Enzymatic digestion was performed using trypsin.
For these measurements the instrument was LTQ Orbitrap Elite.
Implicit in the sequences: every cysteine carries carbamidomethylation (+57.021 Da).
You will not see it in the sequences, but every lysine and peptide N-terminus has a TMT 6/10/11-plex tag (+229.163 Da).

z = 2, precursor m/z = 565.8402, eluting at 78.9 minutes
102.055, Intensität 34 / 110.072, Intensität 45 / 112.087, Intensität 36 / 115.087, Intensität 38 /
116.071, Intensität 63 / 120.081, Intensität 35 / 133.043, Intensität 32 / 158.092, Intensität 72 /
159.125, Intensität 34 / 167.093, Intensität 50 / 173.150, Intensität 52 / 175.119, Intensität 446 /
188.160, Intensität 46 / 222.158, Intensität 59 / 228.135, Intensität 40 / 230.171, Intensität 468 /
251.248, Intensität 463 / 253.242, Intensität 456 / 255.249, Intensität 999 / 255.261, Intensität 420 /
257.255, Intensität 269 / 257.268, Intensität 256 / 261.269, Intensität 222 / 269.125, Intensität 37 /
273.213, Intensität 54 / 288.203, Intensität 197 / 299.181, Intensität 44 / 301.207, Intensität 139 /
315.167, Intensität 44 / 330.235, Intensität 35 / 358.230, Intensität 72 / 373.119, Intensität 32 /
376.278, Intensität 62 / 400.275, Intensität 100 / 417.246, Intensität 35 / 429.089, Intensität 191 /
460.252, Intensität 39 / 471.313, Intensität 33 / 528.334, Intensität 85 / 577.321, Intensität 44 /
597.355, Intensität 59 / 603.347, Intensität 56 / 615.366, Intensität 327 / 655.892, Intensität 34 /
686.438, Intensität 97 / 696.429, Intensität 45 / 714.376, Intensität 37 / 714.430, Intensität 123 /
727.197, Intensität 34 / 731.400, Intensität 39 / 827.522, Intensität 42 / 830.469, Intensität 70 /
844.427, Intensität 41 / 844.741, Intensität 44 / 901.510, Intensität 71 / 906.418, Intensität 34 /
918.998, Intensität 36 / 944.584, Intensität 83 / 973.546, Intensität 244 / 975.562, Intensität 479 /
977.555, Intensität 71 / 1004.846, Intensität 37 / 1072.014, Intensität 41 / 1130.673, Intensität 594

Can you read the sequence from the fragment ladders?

A neutral mass of 1129.666 Da follows from the precursor at m/z 565.8402 with charge 2+.

y series read C-terminus first; origin at water plus a proton (19.018):
y1 175.119: +156.101 = R
y3 417.246: +242.127 = tentatively E + L/I, order unknown
y5 603.347: +186.101 = tentatively S + V, order unknown
y6 731.400: +128.053 = Q
y7 830.469: +99.069 = V
End of the y ladder to MH+: 300.20 = A with the terminal +229.16

b series, read from the N-terminus, beginning at a proton (1.007):
b1 301.207: +300.200 = A with the terminal +229.16
b2 400.275: +99.068 = V
b3 528.334: +128.059 = Q
b4 615.366: +87.032 = S
b5 714.430: +99.064 = V
b6 827.522: +113.092 = L/I
Step from the last b ion to MH+ less water: 285.14 = tentatively E + R, or V + W, order unknown

Given the precursor mass, the b ion at 827.522 and the y ion at 175.119 break bonds that are 129.04 apart: E

The match is AVQSVLER (calculated mass 1129.666 Da). The masses do not tell L from I, so that choice is not read from the ladders.

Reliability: very strong, 99%
Annotated peaks: 102.055 immonium E, 112.087 immonium R-NH3, 158.092 y1-NH3+, 175.119 y1+, 230.171 intact tag, 273.213 a1+, 301.207 b1+, 315.167 internal VQS, 400.275 b2+, 417.246 y3+, 528.334 b3+, 597.355 b4-H2O+, 603.347 y5+, 615.366 b4+, 686.438 a5+, 696.429 b5-H2O+, 714.376 y6-NH3+, 714.430 b5+, 731.400 y6+, 827.522 b6+, 830.469 y7+, 1130.673 precursor+